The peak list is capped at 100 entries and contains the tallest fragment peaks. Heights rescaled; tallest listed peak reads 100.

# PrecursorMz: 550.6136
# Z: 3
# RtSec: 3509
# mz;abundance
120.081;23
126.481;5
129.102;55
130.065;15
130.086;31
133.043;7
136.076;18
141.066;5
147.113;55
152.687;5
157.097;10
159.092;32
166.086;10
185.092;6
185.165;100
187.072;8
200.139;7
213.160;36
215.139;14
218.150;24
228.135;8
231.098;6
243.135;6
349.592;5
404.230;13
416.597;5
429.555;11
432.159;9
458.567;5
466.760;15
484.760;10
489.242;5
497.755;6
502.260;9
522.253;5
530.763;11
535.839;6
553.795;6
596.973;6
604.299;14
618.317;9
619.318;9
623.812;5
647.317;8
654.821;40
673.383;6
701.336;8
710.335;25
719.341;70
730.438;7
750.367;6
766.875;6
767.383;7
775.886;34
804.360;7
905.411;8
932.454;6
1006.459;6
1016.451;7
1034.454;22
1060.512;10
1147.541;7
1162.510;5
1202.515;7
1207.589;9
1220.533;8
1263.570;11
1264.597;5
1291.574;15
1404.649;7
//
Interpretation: VLETFQERGGEWAK
Chance of being right: 99%
Alternative assignments: none
Mods: none | Theoretical neutral mass: 1648.8209 Da | Mass error: -1.2 ppm | Explained intensity: 67% | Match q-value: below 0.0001
Fragment matches: 120.08 [immonium F]; 129.10 [y1-H2O]; 130.09 [y1-NH3]; 147.11 [y1]; 159.09 [immonium W]; 185.17 [a2]; 187.07 [int(GE)]; 200.14 [y2-H2O]; 213.16 [b2]; 215.14 [int(LE-CO)]; 218.15 [y2]; 231.10 [int(ET)]; 243.14 [int(LE)]; 404.23 [y3]; 502.26 [b8++]; 522.25 [b9-NH3++]; 530.76 [y9++]; 604.30 [y10++]; 623.81 [b11++]; 647.32 [y6]; 654.82 [y11++]; 710.34 [y12-H2O++]; 719.34 [y12++]; 766.88 [y13-H2O++]; 767.38 [y13-H2O++ 13C]; 775.89 [y13++]; 932.45 [y8]; 1060.51 [y9]; 1207.59 [y10]

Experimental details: Taxonomy: Trichoplusia ni. Sample details: strain: High Five cells; material: purified recombinant human UBR4/KCMF1/CALM1 complex with copurified insect proteins; extract: HisTrap affinity and size-exclusion purification. Proteins were proteolysed with trypsin. Instrument: Orbitrap Exploris 480; fragmentation: HCD.